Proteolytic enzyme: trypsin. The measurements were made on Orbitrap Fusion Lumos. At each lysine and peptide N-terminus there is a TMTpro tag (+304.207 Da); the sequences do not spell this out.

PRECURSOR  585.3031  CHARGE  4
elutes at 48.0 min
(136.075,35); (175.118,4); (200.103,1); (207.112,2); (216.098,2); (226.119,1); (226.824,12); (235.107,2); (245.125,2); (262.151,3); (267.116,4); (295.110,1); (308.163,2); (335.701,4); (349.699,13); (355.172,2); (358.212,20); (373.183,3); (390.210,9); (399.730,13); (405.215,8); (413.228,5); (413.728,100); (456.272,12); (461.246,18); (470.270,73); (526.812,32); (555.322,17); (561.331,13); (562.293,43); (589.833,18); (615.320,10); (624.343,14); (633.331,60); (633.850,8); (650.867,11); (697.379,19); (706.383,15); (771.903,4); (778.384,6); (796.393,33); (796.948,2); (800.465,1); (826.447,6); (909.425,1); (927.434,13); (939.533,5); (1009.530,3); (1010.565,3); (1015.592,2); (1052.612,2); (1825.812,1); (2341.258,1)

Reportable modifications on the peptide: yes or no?
No modifications to list.

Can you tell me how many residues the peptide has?
19 residues.

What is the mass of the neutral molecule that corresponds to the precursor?
The value is 2337.183 Da, the product of (m/z − 1.00728) and 4.

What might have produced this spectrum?
AANHQIIGSSQMYATAQSR, confident, 99%

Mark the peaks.
136.075 imm(Y); 175.118 y1; 200.103 int. AQ; 207.112 int. YA-28; 216.098 int. SQ; 235.107 int. YA; 245.125 y2-17; 262.151 y2; 267.116 int. MY-28; 295.110 int. MY; 308.163 y6-18^2+; 349.699 b4^2+; 373.183 y3-17; 390.210 y3; 405.215 b5-17^2+; 413.728 b5^2+; 461.246 y4; 470.270 b6^2+; 526.812 b7^2+; 555.322 b8^2+; 561.331 b3; 562.293 y5; 589.833 b9-18^2+; 615.320 y6-18; 633.331 y6; 697.379 b11-18^2+; 706.383 b11^2+; 771.903 b12^2+; 778.384 y7-18; 796.393 y7; 826.447 b5; 909.425 y8-18; 927.434 y8; 939.533 b6; 1052.612 b7

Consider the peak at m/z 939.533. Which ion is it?
At m/z 939.533: b6, corresponding to the first 6 residues (AANHQI), charge 1+.

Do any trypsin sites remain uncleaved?
None.